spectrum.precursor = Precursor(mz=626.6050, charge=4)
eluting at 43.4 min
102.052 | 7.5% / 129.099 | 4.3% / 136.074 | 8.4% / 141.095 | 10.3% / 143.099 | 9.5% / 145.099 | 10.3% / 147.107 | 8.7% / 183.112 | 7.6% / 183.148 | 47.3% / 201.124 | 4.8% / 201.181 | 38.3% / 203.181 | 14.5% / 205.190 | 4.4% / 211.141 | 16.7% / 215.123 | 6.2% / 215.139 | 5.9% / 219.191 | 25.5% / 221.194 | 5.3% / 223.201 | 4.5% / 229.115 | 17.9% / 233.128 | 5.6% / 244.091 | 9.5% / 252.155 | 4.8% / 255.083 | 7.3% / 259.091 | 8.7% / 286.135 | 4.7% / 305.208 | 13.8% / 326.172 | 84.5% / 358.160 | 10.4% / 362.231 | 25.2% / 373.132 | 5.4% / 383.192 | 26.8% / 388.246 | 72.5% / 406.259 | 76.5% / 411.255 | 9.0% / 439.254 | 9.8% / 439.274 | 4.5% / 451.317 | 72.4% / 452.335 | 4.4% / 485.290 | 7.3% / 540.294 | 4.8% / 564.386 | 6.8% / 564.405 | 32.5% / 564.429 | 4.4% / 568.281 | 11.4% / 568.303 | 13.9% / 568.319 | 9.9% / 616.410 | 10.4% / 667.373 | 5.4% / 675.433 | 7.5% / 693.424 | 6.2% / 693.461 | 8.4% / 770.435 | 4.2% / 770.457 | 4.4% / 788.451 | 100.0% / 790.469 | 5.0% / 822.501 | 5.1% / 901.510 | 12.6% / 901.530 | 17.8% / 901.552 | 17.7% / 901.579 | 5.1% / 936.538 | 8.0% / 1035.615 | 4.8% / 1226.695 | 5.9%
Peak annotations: {"451.317": "y1 +K[+304.2054]", "564.405": "y2 +L", "822.501": "y4 +EE", "936.538": "y5 +N", "1035.615": "y6 +V", "406.259": "b1 +[+304.2054]-T", "788.451": "b5", "901.530": "b6 +L", "1226.695": "b9 +PID", "675.433": "y3-H2O", "770.435": "b5-H2O", "326.172": "internal DLP", "358.160": "internal DLE", "383.192": "internal PIGD", "439.254": "internal DLPI", "568.303": "internal PIDLE", "667.373": "internal PIDLEV"}
Candidate: [+304.2054]-TPIGDLPIDLEVNEELK[+304.2054]
Conf.: 0.99
Lower-ranked matches: none
Monoisotopic mass: 2502.4042 Da | Precursor mass error: -5.3 ppm | Share of listed intensity explained: 47% | Cleavages seen: 9 of 16 | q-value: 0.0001 | From protein: Protein MEMO1 (Ahy_A08g040935, A0A444XX95)

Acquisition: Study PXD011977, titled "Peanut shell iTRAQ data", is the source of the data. The specimen is from Arachis hypogaea. Recorded for this sample: run type: fraction series; material: shell; extract: high-pH reversed-phase peptide fraction; itraq channels: mixed treatment conditions. Protein digestion was performed with trypsin. Measured on TripleTOF 5600.